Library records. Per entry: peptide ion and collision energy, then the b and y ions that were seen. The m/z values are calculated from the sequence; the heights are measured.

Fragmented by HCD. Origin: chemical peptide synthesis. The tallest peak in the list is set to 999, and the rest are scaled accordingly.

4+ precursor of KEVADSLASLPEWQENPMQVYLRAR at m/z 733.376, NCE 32
175.119 = 80 [y1],
246.156 = 20 [y2],
357.213 = 20 [b3],
372.200 = 10 [b7^2],
402.257 = 20 [y3],
407.719 = 20 [b8^2],
428.250 = 10 [b4],
451.235 = 20 [b9^2],
543.277 = 30 [b5],
567.316 = 80 [y9^2],
624.338 = 120 [y10^2],
630.309 = 110 [b6],
639.653 = 290 [y15^3],
677.347 = 20 [y16^3],
688.859 = 180 [y11^2],
743.393 = 100 [b7],
752.888 = 180 [y12^2],
814.430 = 80 [b8],
845.928 = 350 [y13^2],
901.463 = 160 [b9],
910.449 = 140 [y14^2],
958.975 = 999 [y15^2],
1014.547 = 80 [b10],
1059.033 = 40 [y17^2],
1094.552 = 20 [y18^2]

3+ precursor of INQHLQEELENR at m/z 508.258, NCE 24
175.119 = 20 [y1],
228.134 = 70 [b2],
266.148 = 40 [y4^2],
289.162 = 90 [y2],
367.701 = 40 [b6^2],
418.204 = 170 [y3],
432.222 = 60 [b7^2],
459.220 = 10 [y7^2],
493.252 = 60 [b4],
496.743 = 100 [b8^2],
531.289 = 230 [y4],
553.285 = 10 [b9^2],
584.291 = 120 [y9^2],
606.336 = 40 [b5],
648.321 = 150 [y10^2],
660.331 = 130 [y5],
705.342 = 999 [y11^2],
734.394 = 40 [b6],
789.374 = 180 [y6],
863.437 = 30 [b7],
917.432 = 50 [y7],
992.480 = 50 [b8],
1030.516 = 50 [y8]

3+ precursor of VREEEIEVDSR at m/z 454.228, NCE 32
175.119 = 80 [y1],
238.627 = 20 [y4^2],
256.177 = 30 [b2],
257.635 = 10 [b4^2],
262.151 = 859 [y2],
322.156 = 30 [b5^2],
377.178 = 350 [y3],
385.219 = 20 [b3],
476.246 = 360 [y4],
514.262 = 190 [b4],
605.289 = 440 [y5],
643.305 = 999 [b5],
718.373 = 40 [y6],
756.389 = 220 [b6],
885.431 = 150 [b7]

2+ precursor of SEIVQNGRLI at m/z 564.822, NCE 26
132.102 = 30 [y1],
217.082 = 749 [b2],
245.186 = 40 [y2],
330.166 = 699 [b3],
350.709 = 70 [y6^2],
400.243 = 70 [y7^2],
429.234 = 190 [b4],
442.733 = 80 [b8^2],
456.785 = 180 [y8^2],
458.309 = 180 [y4],
499.275 = 40 [b9^2],
557.293 = 30 [b5],
572.352 = 450 [y5],
700.410 = 999 [y6],
799.478 = 869 [y7],
884.458 = 110 [b8],
912.562 = 320 [y8],
997.543 = 30 [b9]